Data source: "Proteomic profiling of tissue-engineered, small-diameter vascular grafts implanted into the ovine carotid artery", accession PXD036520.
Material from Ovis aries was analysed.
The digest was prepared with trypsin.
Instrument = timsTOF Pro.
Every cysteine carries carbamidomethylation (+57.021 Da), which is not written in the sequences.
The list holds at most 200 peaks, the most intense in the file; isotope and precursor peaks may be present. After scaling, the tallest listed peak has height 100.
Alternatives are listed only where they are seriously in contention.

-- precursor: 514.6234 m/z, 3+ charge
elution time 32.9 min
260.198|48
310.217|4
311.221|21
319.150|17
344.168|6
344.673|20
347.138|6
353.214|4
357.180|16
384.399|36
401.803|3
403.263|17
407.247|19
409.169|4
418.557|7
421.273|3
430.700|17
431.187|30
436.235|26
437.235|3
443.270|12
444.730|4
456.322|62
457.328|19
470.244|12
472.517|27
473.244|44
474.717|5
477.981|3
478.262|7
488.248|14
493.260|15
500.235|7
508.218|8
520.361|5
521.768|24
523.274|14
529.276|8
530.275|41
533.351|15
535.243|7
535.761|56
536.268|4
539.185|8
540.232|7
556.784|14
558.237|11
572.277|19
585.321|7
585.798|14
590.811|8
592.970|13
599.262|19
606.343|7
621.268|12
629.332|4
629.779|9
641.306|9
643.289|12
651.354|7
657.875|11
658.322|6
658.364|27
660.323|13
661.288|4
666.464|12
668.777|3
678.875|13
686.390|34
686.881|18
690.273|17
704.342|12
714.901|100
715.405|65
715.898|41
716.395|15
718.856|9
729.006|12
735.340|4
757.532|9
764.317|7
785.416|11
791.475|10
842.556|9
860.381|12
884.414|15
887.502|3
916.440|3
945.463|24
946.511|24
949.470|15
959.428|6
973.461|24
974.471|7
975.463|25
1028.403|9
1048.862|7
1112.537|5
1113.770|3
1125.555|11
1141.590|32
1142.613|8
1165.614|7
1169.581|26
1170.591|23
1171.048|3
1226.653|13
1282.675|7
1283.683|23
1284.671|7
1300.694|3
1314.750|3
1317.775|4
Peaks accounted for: y2 (260.198); y4 (456.322); y6 (666.464); y11 (1314.750); y11^2+ (657.875); y12^2+ (686.390); y13^2+ (714.901); b9 (973.461); b12 (1282.675); b11-H2O (1165.614); y4 isotope (457.328); y13^2+ isotope (715.405); b9 isotope (974.471)
Sequence: IGGMTERMPIPVIK (prob. 99%)
PTMs: none
Molecular formula: C68H120N18O18S2
Error: +0.9 ppm
Intensity explained: 23%
Bonds covered: 7 of 13
Neutral mass: 1540.848 Da
Order taken from the database: M4-M8, P11-V12, I13-K14